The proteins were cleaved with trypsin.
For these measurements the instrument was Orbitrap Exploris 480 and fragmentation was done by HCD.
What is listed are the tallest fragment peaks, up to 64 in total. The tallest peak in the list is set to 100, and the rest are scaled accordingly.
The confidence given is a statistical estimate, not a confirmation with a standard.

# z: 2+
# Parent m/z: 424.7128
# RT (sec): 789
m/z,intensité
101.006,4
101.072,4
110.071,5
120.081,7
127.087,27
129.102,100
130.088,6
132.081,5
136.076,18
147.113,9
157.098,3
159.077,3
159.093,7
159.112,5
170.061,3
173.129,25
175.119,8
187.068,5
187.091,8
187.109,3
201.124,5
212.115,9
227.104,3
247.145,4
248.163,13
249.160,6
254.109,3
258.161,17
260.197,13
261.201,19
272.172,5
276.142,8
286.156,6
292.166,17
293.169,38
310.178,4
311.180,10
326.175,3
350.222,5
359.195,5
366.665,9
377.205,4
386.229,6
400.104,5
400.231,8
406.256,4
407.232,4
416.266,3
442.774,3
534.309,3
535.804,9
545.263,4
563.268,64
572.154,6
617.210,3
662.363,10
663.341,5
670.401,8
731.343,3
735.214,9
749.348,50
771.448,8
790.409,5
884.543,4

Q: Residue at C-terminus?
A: K (lysine).

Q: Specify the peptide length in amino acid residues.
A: Residue count: 7.

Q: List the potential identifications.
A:
- VWGEETK, probability 0.99

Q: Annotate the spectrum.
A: 129.102 y1-H2O, 130.088 y1-NH3, 147.113 y1, 159.093 immonium W, 248.163 y2, 258.161 a2, 286.156 b2, 359.195 y3-H2O, 366.665 y6-NH3^2+, 377.205 y3, 545.263 y5-H2O, 563.268 y5, 731.343 y6-H2O, 749.348 y6

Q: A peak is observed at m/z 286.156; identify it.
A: That peak, m/z 286.156, is b2: the first 2 residues (VW), charge 1+.